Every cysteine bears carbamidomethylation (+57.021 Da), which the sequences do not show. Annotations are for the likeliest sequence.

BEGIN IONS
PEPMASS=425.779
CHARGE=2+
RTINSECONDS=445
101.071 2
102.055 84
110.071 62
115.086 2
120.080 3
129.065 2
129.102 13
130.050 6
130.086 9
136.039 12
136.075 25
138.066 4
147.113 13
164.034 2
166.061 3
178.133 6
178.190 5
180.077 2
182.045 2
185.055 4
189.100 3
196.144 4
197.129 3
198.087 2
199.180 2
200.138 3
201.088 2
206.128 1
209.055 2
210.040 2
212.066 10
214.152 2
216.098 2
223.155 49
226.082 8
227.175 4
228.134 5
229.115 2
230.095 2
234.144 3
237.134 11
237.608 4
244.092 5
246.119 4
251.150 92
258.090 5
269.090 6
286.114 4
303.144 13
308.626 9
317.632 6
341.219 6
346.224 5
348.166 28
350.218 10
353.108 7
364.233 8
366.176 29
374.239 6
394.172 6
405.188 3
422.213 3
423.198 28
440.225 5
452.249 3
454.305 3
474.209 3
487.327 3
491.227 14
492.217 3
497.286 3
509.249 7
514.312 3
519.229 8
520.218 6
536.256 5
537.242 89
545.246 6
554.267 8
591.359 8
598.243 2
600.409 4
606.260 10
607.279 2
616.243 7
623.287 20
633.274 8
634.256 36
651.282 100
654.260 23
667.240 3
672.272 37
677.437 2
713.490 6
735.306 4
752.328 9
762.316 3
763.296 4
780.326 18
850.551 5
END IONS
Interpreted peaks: H immonium at 110.071 | y(1)-H2O at 129.102 | y(1)-NH3 at 130.086 | y(1) at 147.113 | a(2) at 223.155 | int. IGG at 228.134 | b(2) at 251.150 | int. LIGG at 341.219 | b(3)-H2O at 346.224 | b(3) at 364.233 | y(4) at 374.239 | y(5) at 487.327 | b(6) at 591.359 | y(6) at 600.409 | prec at 850.551
Peptide: IHLIGGIK
Reliability: 70%
Not ruled out: HILIGGIK, 25%
Observed mass: 849.543 Da

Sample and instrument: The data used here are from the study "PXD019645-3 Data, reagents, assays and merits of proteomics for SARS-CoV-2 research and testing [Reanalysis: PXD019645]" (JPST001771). Cell lysates digested, peptides fractionated into many fractions (possibly stable isotope labelled), analysed by LC-MS/MS on an Orbitrap Fusion Lumos; reanalysed with MaxQuant. Sample details: material: cells. Proteins were proteolysed with trypsin. The instrument was Orbitrap Fusion Lumos.